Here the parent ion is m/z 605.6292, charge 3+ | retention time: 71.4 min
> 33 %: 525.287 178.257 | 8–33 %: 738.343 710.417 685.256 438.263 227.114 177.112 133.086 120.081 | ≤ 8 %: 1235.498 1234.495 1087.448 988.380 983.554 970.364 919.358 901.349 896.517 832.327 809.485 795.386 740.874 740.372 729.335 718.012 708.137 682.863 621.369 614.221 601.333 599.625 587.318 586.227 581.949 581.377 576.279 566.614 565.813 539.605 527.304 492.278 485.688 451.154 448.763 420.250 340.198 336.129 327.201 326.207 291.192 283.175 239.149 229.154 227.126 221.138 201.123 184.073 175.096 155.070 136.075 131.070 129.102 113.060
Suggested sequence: (-17.03)-QSHDYAFSSVEKLLHA
Confidence: firm, 99%
Elemental formula: C82H119N21O26
Monoisotopic mass: 1813.8635 Da
Share of listed intensity explained: 33%
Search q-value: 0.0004
Measured neutral mass: 1813.866 Da
Residues the ladder does not order: Q1-S2, K12-L13, H15-A16
Fragment assignments: {"Imm-F": 120.081, "Imm-Y": 136.075, "y2": 227.114, "y5++": 291.192, "b3": 336.129, "y3": 340.198, "y8++": 448.763, "b4": 451.154, "y9++": 492.278, "y14+++": 539.605, "y10++": 565.813, "y5": 581.377, "a5": 586.227, "prec-H2O+++": 599.625, "y11++": 601.333, "b5": 614.221, "y12++": 682.863, "b6": 685.256, "y6": 710.417, "b13-H2O++": 729.335, "b13++": 738.343, "y13++": 740.372, "y13++ 13C": 740.874, "y7": 809.485, "b7": 832.327, "y8": 896.517, "b8-H2O": 901.349, "b8": 919.358, "y9": 983.554, "b9-H2O": 988.380, "b10-H2O": 1087.448, "b11": 1234.495, "b11 13C": 1235.498}

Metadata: The specimen is from Homo sapiens. Experimental condition: material: brain tumor tissue; clinical group: medulloblastoma; extract: HLA class II immunoprecipitation (Tü39 and L243). The analysis was done without digesting the sample with a protease. Instrument: Orbitrap Fusion Lumos, HCD.